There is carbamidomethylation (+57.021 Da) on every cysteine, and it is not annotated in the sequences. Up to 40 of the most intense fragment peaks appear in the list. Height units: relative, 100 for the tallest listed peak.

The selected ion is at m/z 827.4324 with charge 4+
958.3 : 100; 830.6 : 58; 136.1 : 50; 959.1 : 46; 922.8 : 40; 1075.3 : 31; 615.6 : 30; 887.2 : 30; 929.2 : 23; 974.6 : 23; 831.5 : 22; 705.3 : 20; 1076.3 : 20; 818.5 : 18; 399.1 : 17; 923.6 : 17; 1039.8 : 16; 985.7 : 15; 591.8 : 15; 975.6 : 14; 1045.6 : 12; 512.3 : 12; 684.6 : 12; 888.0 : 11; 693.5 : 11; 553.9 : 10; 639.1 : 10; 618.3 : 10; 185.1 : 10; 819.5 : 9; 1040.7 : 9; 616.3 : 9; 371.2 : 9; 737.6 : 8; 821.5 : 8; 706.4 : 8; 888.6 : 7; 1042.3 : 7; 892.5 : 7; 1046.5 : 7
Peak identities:
618.3: y6
705.3: y7 +S
818.5: y8 +I
974.6: y10 +GV
1045.6: y11 +A
737.6: b15++
830.6: b17++ +GE
887.2: b18++ +I
591.8: b18+++
922.8: b19++ +A
958.3: b20++ +A
639.1: b20+++
1039.8: b21++ +Y
693.5: b21+++
1075.3: b22++ +A
821.5: b17-H2O++
615.6: y13++ or b19+++
136.1: immonium Y
706.4: y7 isotope
819.5: y8 isotope
975.6: y10 isotope
1046.5: y11 isotope
Peptide call: RGHSAAETIVAGHSVGEIAAYAIAGVISADDAVK, confident, 99%
Chemical formula: C143H232N42O48
Theoretical neutral mass: 3305.7004 Da
Precursor error: +0.0 ppm
Bonds covered: 12 of 33
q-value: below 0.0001
Source protein: Malonyl CoA-acyl carrier protein transacylase (fabD, A0R0B2)
Residues: 62-95
Species: Mycolicibacterium smegmatis

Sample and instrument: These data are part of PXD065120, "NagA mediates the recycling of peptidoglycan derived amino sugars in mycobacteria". The specimen is from Mycolicibacterium smegmatis. The sample: material: whole cells; medium: Middlebrook 7H9; time: mid-exponential phase (OD600 0.8); genotype: wild type. The digestion used trypsin. The mass spectrometer was Orbitrap Fusion. Fragment m/z values are accurate only to about 0.5.